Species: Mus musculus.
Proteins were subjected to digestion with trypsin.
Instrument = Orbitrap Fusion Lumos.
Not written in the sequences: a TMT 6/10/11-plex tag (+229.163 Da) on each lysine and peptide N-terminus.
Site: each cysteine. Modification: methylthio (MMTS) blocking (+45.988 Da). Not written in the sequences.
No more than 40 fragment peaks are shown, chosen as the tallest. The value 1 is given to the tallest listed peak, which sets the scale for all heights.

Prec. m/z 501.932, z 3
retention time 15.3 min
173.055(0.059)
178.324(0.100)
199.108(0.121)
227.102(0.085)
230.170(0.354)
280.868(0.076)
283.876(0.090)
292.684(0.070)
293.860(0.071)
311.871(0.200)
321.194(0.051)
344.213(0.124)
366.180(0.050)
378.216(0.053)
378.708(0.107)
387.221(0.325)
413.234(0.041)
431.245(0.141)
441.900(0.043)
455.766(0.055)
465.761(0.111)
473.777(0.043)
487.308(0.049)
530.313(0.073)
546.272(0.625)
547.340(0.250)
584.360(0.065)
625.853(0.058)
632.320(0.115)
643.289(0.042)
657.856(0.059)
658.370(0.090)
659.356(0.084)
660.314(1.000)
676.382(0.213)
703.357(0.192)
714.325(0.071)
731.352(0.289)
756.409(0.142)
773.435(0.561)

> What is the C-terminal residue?
N = asparagine.

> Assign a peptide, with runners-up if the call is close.
NSDNAPEKGN, 0.99

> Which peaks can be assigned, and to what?
| m/z | ion |
|---|---|
| 660.314 | b(4) |
| 546.272 | b(3) |
| 773.435 | y(5) |
| 230.170 | tag ion |
| 387.221 | y(5)^2 |
| 731.352 | b(5) |
| 547.340 | y(3) |
| 676.382 | y(4) |
| 703.357 | a(5) |
| 756.409 | y(5)-17 |
| 431.245 | b(2) |
| 344.213 | b(1) |
| 199.108 | internal PE-28 |
| 632.320 | a(4) |
| 378.708 | y(5)-17^2 |
| 658.370 | y(4)-18 |
| 227.102 | internal PE |
| 659.356 | y(4)-17 |
| 530.313 | y(3)-17 |
| 714.325 | b(5)-17 |
| 584.360 | internal PEK |
| 173.055 | y(2)-17 |
| 657.856 | b(8)^2 |
| 378.216 | y(5)-18^2 |
| 487.308 | internal EK |
| 643.289 | b(4)-17 |
| 413.234 | b(2)-18 |

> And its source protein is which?
Bridging integrator 1 (Bin1, A0AAQ4VMS1), residues 269 to 278.

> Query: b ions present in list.
b1, b2, b3, b4, b5 and b8.